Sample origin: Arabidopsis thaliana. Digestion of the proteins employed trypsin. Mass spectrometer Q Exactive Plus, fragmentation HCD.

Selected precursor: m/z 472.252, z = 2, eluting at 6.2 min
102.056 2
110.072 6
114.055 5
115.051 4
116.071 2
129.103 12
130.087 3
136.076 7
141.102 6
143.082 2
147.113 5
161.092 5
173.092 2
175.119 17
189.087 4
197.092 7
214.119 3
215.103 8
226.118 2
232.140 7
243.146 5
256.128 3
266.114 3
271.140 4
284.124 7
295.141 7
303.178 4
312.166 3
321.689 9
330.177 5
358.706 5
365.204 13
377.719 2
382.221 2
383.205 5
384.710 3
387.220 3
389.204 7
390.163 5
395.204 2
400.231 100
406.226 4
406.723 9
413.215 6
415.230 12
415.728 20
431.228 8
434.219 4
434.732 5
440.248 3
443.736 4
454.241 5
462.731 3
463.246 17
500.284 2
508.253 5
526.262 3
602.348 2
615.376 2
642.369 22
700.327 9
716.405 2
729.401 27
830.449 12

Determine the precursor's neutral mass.
Subtract 1.00728 from the m/z and multiply the result by 2: 942.489 Da.

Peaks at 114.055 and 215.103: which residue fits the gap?
The difference is 101.048, which corresponds to threonine (T), residue mass 101.048.

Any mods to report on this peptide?
Yes, namely acetylation on the N-terminus and a diglycine remnant of ubiquitin on K4.

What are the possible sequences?
[Acetyl]-ATSK[GG]PQR [99%]

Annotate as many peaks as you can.
400.23 y3; 729.40 y5; 642.37 y4; 415.73 y6++; 463.25 prec-H2O++; 175.12 y1; 365.20 y5++; 830.45 y6; 406.72 y6-H2O++; 321.69 y4++; 431.23 int TSK[GG]; 215.10 b2; 284.12 b3-H2O; 197.09 b2-H2O; 413.22 int TSK[GG]-H2O; 114.06 b1; 330.18 int SK[GG]; 161.09 int TS-CO; 383.21 y3-NH3; 189.09 int TS; 303.18 y2; 526.26 b4-H2O; 312.17 int SK[GG]-H2O; 226.12 int PQ; 382.22 y3-H2O

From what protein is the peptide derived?
Probable ubiquitin conjugation factor E4 (PUB1, Q9LF41), residues 2 to 8.

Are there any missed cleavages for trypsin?
None were missed.

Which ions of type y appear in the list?
y1, y2, y3, y4, y5 and y6.

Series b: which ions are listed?
b1 and b2.